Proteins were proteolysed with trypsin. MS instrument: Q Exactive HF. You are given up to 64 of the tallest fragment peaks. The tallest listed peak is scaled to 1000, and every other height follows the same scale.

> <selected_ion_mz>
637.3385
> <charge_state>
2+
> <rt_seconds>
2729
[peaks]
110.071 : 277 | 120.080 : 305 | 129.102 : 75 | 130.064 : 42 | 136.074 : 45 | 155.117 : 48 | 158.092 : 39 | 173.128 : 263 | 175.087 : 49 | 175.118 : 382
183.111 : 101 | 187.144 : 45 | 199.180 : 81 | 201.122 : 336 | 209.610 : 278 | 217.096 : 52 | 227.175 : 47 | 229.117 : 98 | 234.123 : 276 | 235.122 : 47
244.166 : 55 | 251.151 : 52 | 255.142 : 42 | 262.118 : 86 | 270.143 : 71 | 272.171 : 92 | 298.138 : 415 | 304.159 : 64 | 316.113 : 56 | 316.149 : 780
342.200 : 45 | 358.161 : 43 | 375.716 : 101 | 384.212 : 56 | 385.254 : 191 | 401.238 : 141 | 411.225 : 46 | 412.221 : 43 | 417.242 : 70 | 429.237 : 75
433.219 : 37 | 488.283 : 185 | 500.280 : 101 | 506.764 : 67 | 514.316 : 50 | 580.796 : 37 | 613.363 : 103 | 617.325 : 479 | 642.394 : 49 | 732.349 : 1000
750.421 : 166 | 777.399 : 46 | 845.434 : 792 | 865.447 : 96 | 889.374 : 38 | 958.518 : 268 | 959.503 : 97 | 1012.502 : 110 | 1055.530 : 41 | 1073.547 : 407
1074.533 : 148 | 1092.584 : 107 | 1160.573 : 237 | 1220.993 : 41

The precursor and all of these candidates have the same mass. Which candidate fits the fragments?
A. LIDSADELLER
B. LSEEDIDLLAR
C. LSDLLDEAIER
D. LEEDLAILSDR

C; LSDLLDEAIER.

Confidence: 99%
Ion assignments:
ion	m/z
y6	732.349
y7	845.434
b3	316.149
y5	617.325
b3-H2O	298.138
y9	1073.547
y1	175.118
b2	201.122
y8	958.518
a2	173.128
y10	1160.573
y4	488.283
a4	401.238
b2-H2O	183.111
int. DL	229.117
int. LL-CO	199.180
b4	429.237
y3	417.242
y2	304.159
int. DEA	316.113
int. LL	227.175
b4-H2O	411.225
int. DLL	342.200
y6-NH3++	358.161
y9-H2O	1055.530
y1-NH3	158.092
y10++	580.796